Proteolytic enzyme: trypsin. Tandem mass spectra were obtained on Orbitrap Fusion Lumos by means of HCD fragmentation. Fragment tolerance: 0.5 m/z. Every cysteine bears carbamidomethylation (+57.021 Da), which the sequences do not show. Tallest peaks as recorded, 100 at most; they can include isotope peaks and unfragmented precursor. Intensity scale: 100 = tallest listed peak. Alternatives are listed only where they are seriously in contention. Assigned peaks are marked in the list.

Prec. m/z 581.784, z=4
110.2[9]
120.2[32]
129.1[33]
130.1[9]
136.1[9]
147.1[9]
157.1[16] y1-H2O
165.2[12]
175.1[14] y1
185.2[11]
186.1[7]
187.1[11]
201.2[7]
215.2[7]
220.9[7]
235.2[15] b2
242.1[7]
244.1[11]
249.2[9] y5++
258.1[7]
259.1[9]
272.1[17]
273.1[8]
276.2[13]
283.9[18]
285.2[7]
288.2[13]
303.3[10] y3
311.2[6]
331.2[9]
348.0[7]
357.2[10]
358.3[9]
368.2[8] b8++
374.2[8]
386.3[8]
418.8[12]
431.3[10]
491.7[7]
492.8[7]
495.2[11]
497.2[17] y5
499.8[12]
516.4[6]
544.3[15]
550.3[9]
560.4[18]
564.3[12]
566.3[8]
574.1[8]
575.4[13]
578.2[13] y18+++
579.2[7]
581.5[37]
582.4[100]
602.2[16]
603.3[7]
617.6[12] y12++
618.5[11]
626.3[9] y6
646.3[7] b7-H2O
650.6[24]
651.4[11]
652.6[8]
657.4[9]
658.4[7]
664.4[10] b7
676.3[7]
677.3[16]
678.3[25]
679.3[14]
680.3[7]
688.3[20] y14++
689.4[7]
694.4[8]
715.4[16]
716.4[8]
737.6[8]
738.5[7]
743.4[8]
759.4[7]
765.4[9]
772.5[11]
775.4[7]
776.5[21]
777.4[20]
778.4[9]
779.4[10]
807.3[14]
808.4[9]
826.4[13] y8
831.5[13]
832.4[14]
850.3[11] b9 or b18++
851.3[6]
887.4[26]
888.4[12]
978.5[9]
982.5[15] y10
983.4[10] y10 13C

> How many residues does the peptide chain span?
It contains 24 residues.

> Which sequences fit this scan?
1. HPADATAADVAANHGVSLEGHAGR | 0.99